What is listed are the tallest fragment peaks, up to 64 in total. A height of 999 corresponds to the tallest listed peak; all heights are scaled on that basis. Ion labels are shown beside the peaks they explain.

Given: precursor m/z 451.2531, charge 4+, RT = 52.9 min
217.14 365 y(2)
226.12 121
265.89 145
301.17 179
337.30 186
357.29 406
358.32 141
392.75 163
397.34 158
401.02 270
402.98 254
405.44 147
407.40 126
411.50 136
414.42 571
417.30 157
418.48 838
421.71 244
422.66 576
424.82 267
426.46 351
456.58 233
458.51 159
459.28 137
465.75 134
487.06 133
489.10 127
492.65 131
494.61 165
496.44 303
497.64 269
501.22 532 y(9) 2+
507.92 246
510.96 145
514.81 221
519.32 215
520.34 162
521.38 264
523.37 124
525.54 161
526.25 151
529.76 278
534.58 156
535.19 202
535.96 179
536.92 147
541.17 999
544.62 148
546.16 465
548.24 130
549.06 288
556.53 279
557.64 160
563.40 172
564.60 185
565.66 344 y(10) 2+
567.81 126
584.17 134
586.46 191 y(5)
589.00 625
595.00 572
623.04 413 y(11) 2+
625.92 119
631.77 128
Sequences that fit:
- DKKSVDEAELTKLKPT (0.99)
Modifications: none
Formula: C78H136N20O28
Theoretical neutral mass: 1800.9833 Da
Error: +0.0 ppm
Intensity explained: 11%
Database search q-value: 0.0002
Measured neutral mass: 1800.983 Da
Order not fixed by the main ion series: D1-V5, A8-T11, K12-K14, P15-T16

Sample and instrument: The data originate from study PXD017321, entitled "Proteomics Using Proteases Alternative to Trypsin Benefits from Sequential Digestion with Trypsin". The sample originates from Schizosaccharomyces pombe OY26. Sample details: strain: oy26; material: whole cell lysate; extract: in-gel digest with AspN. Digestion: Asp-N. Mass spectrometer: LTQ Orbitrap Elite. Fragmentation method: CID. MS2 resolution: low (0.5 m/z tolerance).